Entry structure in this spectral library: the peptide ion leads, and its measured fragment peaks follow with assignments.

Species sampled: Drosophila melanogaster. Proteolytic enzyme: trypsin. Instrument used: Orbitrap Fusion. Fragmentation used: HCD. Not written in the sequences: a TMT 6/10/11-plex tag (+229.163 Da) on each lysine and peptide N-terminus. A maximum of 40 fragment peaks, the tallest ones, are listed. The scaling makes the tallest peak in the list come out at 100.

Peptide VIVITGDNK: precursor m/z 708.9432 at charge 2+
m=173.149 h=3, m=176.159 h=5, m=185.165 h=3 (IV-CO internal), m=186.153 h=3, m=188.159 h=4,
m=213.160 h=4 (IV internal), m=229.167 h=3, m=230.170 h=100 (tag ion), m=301.243 h=43 (a1+), m=313.243 h=3,
m=328.254 h=4, m=329.238 h=80 (b1+), m=330.269 h=2, m=376.275 h=15 (y1+), m=414.327 h=10 (a2+),
m=441.338 h=2, m=442.322 h=70 (b2+), m=473.292 h=5 (y2-NH3+), m=490.318 h=62 (y2+), m=513.396 h=8 (a3+),
m=541.391 h=67 (b3+), m=605.345 h=7 (y3+), m=626.480 h=4 (a4+), m=644.418 h=3, m=654.475 h=30 (b4+),
m=662.367 h=26 (y4+), m=699.940 h=3 (parent-H2O++), m=755.523 h=11 (b5+), m=763.414 h=44 (y5+), m=812.544 h=3 (b6+),
m=876.499 h=34 (y6+), m=927.571 h=15 (b7+), m=975.567 h=26 (y7+), m=1041.614 h=2 (b8+), m=1059.624 h=3,
m=1088.651 h=24 (y8+), m=1187.719 h=5, m=1258.756 h=9, m=1259.756 h=16, m=1261.764 h=16
Estimated confidence: 99%

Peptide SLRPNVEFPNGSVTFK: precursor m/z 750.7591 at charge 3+
m=120.081 h=20 (imm(F)), m=212.103 h=22 (PN internal), m=230.170 h=98 (tag ion), m=248.180 h=14, m=344.212 h=20,
m=376.275 h=85 (y1+), m=434.781 h=21, m=499.302 h=30, m=513.299 h=70 (b7++), m=523.343 h=54 (y2+),
m=569.360 h=25 (b3-NH3+), m=572.836 h=31, m=586.387 h=11 (b3+), m=586.834 h=30 (b8++), m=624.391 h=100 (y3+),
m=692.381 h=14 (b10++), m=692.883 h=25, m=718.891 h=21, m=719.391 h=75, m=721.393 h=21,
m=723.459 h=27 (y4+), m=745.088 h=16 (parent-NH3+++), m=755.904 h=17, m=764.408 h=21 (b12++), m=764.909 h=33 (b12++ iso1),
m=780.455 h=17 (b5-NH3+), m=799.454 h=11, m=810.491 h=15 (y5+), m=814.444 h=11, m=867.512 h=26 (y6+),
m=981.555 h=21 (y7+), m=997.597 h=16 (a7+), m=1008.565 h=21 (b7-NH3+), m=1025.592 h=44 (b7+), m=1047.071 h=28,
m=1047.573 h=46, m=1078.607 h=32 (y8+), m=1094.571 h=15, m=1144.665 h=22 (a8+), m=1172.660 h=23 (b8+)
Estimated confidence: 99%

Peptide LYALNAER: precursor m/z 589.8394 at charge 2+
m=136.076 h=6 (imm(Y)), m=158.092 h=14 (y1-NH3+), m=175.119 h=73 (y1+), m=188.159 h=6, m=230.170 h=100 (tag ion),
m=248.180 h=14, m=269.124 h=8, m=287.134 h=7 (y2-NH3+), m=301.207 h=7, m=315.258 h=26 (a1+),
m=343.253 h=36 (b1+), m=358.171 h=6 (y3-NH3+), m=376.275 h=31, m=472.214 h=11 (y4-NH3+), m=489.241 h=6 (y4+),
m=489.359 h=16, m=506.316 h=29 (b2+), m=558.333 h=59, m=577.354 h=66 (b3+), m=592.328 h=9,
m=602.324 h=8 (y5+), m=618.401 h=7, m=673.361 h=18 (y6+), m=690.437 h=43 (b4+), m=691.397 h=6,
m=729.397 h=7, m=804.480 h=50 (b5+), m=836.425 h=52 (y7+), m=875.517 h=20 (b6+), m=879.549 h=6,
m=949.508 h=23, m=958.533 h=6, m=1004.568 h=10 (b7+), m=1006.527 h=7, m=1020.545 h=39,
m=1021.545 h=75, m=1021.616 h=6, m=1022.619 h=8, m=1023.553 h=75, m=1024.629 h=8
Estimated confidence: 99%

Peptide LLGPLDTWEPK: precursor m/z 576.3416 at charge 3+
m=132.081 h=5, m=159.091 h=48 (imm(W)), m=170.060 h=3, m=187.086 h=3, m=216.102 h=2,
m=217.082 h=2 (DT internal), m=225.102 h=3, m=230.170 h=19 (tag ion), m=237.167 h=11 (y2++), m=260.139 h=3 (TW-CO internal),
m=288.134 h=3 (TW internal), m=299.102 h=4, m=305.709 h=4, m=315.258 h=5 (a1+), m=316.128 h=2 (WE internal),
m=326.170 h=4 (PLD internal), m=343.253 h=15 (b1+), m=376.275 h=30 (y1+), m=383.191 h=2 (GPLD internal), m=428.342 h=2 (a2+),
m=456.337 h=17 (b2+), m=472.324 h=2, m=473.327 h=100 (y2+), m=513.358 h=39 (b3+), m=554.322 h=3,
m=554.824 h=3, m=584.359 h=11 (y3-H2O+), m=602.370 h=10 (y3+), m=695.500 h=6 (a5+), m=723.495 h=11 (b5+),
m=788.448 h=2 (y4+), m=838.522 h=30 (b6+), m=895.542 h=3, m=911.576 h=3 (a7+), m=921.559 h=9 (b7-H2O+),
m=939.569 h=15 (b7+), m=940.572 h=15 (b7+ iso1), m=1098.649 h=2, m=1125.634 h=2, m=1126.637 h=3
Estimated confidence: 99%

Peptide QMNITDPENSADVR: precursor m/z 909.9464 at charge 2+
m=142.097 h=2, m=158.092 h=3 (y1-NH3+), m=175.119 h=20 (y1+), m=227.102 h=4 (PE internal), m=230.170 h=24 (tag ion),
m=247.196 h=3, m=257.160 h=6 (y2-NH3+), m=274.187 h=93 (y2+), m=330.233 h=15 (a1+), m=341.145 h=5 (PEN internal),
m=358.228 h=32 (b1+), m=372.187 h=2 (y3-NH3+), m=388.146 h=2 (NSAD internal), m=428.177 h=3 (PENS internal), m=461.274 h=4 (a2+),
m=489.268 h=14 (b2+), m=547.283 h=2 (y5+), m=575.317 h=6 (a3+), m=596.230 h=2, m=597.214 h=2,
m=603.312 h=31 (b3+), m=614.241 h=8 (PENSAD internal), m=644.299 h=3 (y6-NH3+), m=661.326 h=9 (y6+), m=688.401 h=9 (a4+),
m=716.396 h=13 (b4+), m=817.443 h=8 (b5+), m=860.486 h=3, m=869.411 h=4 (y8-H2O+), m=870.393 h=5 (y8-NH3+),
m=887.421 h=100 (y8+), m=901.434 h=2 (parent-NH3++), m=914.460 h=3 (b6-H2O+), m=915.443 h=7 (b6-NH3+), m=932.470 h=51 (b6+),
m=1103.495 h=3 (y10+), m=1158.565 h=2 (b8+), m=1461.663 h=2 (y13+), m=1661.758 h=2, m=1663.765 h=2
Estimated confidence: 99%